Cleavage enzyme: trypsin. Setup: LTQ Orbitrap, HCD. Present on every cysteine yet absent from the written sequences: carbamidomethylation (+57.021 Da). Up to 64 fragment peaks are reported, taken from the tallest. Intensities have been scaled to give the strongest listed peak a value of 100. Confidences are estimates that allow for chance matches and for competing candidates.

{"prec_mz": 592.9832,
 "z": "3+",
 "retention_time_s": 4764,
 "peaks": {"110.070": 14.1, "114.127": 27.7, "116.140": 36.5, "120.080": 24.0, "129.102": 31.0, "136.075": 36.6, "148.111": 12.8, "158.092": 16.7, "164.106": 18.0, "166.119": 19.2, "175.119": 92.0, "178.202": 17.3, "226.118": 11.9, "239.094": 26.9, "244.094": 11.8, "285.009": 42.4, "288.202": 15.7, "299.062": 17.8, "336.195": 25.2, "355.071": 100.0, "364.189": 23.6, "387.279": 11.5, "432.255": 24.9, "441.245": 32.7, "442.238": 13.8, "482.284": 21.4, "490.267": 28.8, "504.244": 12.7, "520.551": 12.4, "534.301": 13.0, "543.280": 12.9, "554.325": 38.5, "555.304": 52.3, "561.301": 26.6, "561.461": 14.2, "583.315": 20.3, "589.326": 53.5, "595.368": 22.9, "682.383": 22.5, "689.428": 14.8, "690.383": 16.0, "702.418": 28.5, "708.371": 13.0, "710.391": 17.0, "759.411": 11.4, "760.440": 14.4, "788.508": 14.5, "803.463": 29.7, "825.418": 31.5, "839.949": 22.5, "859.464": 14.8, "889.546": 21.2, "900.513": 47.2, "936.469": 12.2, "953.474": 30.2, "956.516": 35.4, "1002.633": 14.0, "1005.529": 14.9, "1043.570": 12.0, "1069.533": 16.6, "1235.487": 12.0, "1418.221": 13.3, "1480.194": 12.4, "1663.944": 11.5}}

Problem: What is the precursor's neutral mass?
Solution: The value is 1775.928 Da, the product of (m/z − 1.00728) and 3.

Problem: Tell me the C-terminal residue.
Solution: That is arginine (R).

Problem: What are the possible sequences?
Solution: [Dimethyl]-QNAVLQAAQDDLGHLR
P(correct): 0.90

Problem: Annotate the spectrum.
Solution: 175.119 (y1), 288.202 (y2), 482.284 (y4), 595.368 (y5), 710.391 (y6), 825.418 (y7), 953.474 (y8), 441.245 (b4), 554.325 (b5), 682.383 (b6), 158.092 (y1-NH3), 936.469 (y8-NH3), 504.244 (y9-NH3^2), 129.102 (a1), 110.070 (imm. H)